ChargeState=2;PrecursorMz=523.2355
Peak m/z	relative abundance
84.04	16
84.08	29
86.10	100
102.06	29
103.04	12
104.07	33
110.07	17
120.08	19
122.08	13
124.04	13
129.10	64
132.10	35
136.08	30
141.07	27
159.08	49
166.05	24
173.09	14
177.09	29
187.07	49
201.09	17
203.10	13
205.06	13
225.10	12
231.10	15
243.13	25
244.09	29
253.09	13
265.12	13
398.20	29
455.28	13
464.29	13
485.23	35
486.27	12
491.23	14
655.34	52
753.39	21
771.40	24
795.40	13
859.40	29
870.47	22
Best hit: GEGM[Oxidation]GISHEL
Posterior probability: 99%
Not ruled out: none
Modifications: oxidation on M4
Formula: C42H68N12O17S
Calculated mass: 1044.4546 Da
Mass error: +1.8 ppm
Matched intensity: 53%
From protein: Interferon-induced GTP-binding protein Mx1 (MX1, P20591)
Location: 152-161
Organism: Homo sapiens
Neutral mass: 1044.456 Da
Peak annotations:
mz,ion
84.04,imm. E-18
86.10,imm. L/I
102.06,imm. E
110.07,imm. H
132.10,y1
159.08,a2
187.07,b2
205.06,internal GM[Oxidation]
225.10,internal SH
243.13,y2-18
244.09,b3
398.20,y3
485.23,y4
491.23,p-64(2+)
655.34,y6
795.40,y8-64
859.40,y8

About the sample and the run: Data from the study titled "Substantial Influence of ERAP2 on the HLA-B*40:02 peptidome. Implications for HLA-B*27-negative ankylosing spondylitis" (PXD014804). The biological material was derived from Homo sapiens. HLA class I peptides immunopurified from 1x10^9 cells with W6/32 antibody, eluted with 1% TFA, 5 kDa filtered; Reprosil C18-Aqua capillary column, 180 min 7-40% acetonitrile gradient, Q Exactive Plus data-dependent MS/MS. Recorded for this sample: strain: HMy2.C1R transfected with HLA-B*40:02; material: B lymphoblastoid cells; extract: HLA class I-bound peptides (W6/32 immunoaffinity, acid elution). Which protease was used? None; the peptides were measured undigested. Fragmentation method: HCD.